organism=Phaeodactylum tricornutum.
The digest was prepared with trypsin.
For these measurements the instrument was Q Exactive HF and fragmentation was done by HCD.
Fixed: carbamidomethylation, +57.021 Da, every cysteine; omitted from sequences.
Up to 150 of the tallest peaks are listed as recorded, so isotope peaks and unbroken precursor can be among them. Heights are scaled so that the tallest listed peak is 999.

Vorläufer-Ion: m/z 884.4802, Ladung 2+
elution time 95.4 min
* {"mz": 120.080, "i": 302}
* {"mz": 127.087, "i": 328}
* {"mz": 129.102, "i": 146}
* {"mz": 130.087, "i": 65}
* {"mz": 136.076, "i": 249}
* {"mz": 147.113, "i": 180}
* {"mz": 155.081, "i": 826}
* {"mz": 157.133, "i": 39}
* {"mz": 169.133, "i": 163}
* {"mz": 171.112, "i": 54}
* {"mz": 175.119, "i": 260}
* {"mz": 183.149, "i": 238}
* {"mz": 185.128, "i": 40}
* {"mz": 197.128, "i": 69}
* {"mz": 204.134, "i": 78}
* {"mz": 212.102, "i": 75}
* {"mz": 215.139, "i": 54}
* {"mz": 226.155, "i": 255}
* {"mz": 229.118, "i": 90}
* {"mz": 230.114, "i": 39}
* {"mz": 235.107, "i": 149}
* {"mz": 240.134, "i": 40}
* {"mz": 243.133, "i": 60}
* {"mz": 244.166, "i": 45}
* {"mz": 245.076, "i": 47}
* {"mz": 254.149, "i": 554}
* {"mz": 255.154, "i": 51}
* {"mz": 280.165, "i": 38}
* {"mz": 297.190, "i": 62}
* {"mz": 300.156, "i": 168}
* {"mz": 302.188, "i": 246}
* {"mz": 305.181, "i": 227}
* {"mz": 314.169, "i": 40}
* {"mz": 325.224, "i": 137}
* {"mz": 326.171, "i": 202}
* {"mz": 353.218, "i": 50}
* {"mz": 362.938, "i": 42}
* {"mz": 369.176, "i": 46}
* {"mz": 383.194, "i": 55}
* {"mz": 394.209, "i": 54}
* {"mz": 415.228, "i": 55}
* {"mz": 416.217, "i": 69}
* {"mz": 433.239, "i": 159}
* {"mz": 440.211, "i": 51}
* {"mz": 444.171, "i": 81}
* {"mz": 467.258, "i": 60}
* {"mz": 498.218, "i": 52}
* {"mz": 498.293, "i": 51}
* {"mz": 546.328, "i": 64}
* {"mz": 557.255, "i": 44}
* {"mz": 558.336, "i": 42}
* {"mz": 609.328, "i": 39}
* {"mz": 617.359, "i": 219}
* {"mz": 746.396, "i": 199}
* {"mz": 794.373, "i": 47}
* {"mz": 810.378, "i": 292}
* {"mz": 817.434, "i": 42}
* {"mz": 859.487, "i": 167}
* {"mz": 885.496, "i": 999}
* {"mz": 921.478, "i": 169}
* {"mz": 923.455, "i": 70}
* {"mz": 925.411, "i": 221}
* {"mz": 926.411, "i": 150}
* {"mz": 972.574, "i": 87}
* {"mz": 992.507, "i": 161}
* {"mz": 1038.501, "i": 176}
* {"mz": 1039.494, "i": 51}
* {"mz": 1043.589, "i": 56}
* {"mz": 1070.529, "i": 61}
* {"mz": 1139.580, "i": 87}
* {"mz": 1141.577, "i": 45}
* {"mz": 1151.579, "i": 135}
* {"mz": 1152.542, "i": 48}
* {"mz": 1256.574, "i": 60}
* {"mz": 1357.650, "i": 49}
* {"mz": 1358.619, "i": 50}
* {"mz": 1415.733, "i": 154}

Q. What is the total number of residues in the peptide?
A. 17 residues in total.

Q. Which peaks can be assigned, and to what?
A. y1 at 147.113; y2 at 204.134; y3 at 305.181; y4 at 433.239; y5 at 546.328; y6 at 617.359; y7 at 746.396; y8 at 859.487; y9 at 972.574; y13 at 1415.733; b2 at 155.081; b3 at 254.149; b4 at 353.218; y1-H2O at 129.102; y1-NH3 at 130.087; y4-H2O at 415.228; y4-NH3 at 416.217; a2 at 127.087; a3 at 226.155; a4 at 325.224; internal-AL-CO at 157.133; internal-PV-CO at 169.133; internal-AL at 185.128; internal-PV at 197.128; internal-QT-H2O at 212.102; internal-IE-CO at 215.139; internal-QT at 230.114; internal-IE at 243.133; internal-DE at 245.076; internal-VVD at 314.169; internal-DEQA at 444.171; b3 isotope at 255.154

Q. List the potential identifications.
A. GPVVDEQALIEALQTGK
ID confidence: 0.99

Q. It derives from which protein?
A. 2-hydroxyacid dehydrogenase (PHATRDRAFT_48946, B7G8Z0), residues 330 to 346.

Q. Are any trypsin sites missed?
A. There are none.